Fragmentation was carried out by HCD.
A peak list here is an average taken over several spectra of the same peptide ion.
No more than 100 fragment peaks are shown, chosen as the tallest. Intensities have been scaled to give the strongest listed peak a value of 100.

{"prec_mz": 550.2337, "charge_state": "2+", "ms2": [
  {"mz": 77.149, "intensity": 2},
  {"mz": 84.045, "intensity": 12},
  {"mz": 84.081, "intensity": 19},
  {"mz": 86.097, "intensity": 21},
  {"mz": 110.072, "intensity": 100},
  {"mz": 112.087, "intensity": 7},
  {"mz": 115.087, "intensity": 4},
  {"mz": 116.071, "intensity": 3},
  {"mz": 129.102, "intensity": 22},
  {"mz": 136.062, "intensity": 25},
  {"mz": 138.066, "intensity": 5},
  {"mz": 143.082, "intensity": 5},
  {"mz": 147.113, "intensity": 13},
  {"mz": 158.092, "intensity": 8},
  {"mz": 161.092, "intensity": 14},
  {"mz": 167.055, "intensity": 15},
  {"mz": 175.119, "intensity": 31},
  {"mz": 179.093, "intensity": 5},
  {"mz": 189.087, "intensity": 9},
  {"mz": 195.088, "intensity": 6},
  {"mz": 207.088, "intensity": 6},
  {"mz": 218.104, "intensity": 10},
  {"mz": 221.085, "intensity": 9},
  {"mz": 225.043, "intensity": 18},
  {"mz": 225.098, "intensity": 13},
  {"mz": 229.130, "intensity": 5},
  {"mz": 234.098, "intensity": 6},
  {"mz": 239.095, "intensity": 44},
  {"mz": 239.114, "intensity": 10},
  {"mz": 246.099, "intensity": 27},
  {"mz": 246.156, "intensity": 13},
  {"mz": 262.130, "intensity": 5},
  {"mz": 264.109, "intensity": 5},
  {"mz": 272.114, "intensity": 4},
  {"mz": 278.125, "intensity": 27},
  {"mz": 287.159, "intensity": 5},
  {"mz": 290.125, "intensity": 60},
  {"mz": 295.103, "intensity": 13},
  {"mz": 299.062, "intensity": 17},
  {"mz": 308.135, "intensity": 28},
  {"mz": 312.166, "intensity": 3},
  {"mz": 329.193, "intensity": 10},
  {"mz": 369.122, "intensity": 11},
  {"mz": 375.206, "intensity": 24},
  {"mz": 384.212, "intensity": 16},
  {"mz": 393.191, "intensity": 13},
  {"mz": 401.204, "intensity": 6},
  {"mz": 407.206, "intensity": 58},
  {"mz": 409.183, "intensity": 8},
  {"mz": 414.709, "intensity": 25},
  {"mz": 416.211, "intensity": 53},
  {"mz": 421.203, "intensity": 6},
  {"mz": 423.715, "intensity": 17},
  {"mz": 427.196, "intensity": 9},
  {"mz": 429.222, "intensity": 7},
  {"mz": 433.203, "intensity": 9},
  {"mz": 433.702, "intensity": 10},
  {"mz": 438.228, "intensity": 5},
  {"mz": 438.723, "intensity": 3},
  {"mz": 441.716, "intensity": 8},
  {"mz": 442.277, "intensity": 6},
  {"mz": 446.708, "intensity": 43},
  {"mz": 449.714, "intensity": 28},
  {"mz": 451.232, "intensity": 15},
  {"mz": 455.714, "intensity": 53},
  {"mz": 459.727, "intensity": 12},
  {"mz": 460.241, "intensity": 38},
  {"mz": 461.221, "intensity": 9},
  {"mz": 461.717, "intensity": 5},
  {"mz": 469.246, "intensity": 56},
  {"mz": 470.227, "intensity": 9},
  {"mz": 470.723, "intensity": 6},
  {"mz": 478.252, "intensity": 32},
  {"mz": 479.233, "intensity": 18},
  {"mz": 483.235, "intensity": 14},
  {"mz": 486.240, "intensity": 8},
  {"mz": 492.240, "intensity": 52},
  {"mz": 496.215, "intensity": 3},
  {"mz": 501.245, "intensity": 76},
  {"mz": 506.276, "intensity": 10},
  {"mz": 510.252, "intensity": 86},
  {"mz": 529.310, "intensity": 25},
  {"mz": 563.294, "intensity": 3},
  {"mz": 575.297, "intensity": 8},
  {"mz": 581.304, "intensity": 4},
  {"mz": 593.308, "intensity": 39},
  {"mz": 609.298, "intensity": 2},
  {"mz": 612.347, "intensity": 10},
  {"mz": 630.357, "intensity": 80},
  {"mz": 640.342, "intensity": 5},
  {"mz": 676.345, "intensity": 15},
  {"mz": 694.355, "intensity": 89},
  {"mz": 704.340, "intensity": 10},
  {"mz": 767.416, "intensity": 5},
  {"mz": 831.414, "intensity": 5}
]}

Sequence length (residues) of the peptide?
Its length is 9 residues.

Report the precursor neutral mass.
Neutral mass = 2 × (m/z − 1.00728) = 1098.453 Da.

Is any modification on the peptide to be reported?
Yes, as follows: phosphorylation on T1 and oxidation on M7.

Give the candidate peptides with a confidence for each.
T(+79.97)SHTSIM(+15.99)AR (prob. 85%) / TS(+79.97)HTSIM(+15.99)AR (prob. 15%)
The doubt is over which residue is modified.

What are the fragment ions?
imm. L/I (86.097), imm. H (110.072), imm. R-NH3 (112.087), y1-NH3 (158.092), y1 (175.119), y2-NH3 (229.130), y2 (246.156), b3-H3PO4 (308.135), y3-CH4SO (329.193), y7-CH4SO(2+) (384.212), y3 (393.191), y7-H2O(2+) (407.206), b4-H3PO4 (409.183), y7(2+) (416.211), y4-CH4SO (442.277), y8(2+) (459.727), b5-H3PO4 (496.215), p-H3PO4(2+) (501.245), y4 (506.276), y5-CH4SO (529.310), y5-H2O (575.297), y5 (593.308), b6-H3PO4 (609.298), y6-CH4SO (630.357), y6-H2O (676.345), y6 (694.355), y7-CH4SO (767.416), y7 (831.414)

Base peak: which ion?
The signal at m/z 110.072 corresponds to imm. H, namely the immonium ion of histidine.

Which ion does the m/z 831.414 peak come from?
That peak, m/z 831.414, is y7: the last 7 residues (HTSIMAR), charge 1+.

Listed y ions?
y1, y2, y3, y4, y5, y6, y7 and y8.